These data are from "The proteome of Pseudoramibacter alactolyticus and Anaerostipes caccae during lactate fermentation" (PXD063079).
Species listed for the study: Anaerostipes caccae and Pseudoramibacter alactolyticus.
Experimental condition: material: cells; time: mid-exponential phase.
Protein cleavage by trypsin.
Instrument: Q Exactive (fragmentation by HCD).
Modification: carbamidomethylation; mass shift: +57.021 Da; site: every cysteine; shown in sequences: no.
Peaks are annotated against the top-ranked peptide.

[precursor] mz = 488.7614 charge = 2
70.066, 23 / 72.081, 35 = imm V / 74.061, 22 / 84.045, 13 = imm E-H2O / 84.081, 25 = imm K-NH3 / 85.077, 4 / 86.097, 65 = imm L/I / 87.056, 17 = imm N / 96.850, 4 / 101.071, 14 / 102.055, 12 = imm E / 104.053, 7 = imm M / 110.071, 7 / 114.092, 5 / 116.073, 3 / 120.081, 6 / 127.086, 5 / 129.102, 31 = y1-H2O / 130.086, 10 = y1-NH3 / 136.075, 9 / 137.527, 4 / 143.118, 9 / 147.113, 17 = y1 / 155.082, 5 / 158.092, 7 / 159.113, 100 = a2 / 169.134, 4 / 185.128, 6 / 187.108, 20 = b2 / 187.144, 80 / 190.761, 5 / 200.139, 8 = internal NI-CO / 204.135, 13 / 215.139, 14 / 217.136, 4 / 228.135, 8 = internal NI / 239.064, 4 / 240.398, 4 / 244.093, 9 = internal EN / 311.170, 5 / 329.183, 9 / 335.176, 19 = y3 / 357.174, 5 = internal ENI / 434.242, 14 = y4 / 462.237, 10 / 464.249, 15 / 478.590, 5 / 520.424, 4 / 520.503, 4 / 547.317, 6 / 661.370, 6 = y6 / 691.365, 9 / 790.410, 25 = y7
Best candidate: SVENIVGMK
Match probability: 99%
Modifications: none
Calculated mass: 975.5059 Da
Cleavages seen: 5 of 8
From protein: 4-hydroxy-tetrahydrodipicolinate synthase (dapA, B0M935)
Location: 158-166
Organism: Anaerostipes caccae
Order taken from the database: S1-V2, N4-I5, G7-M8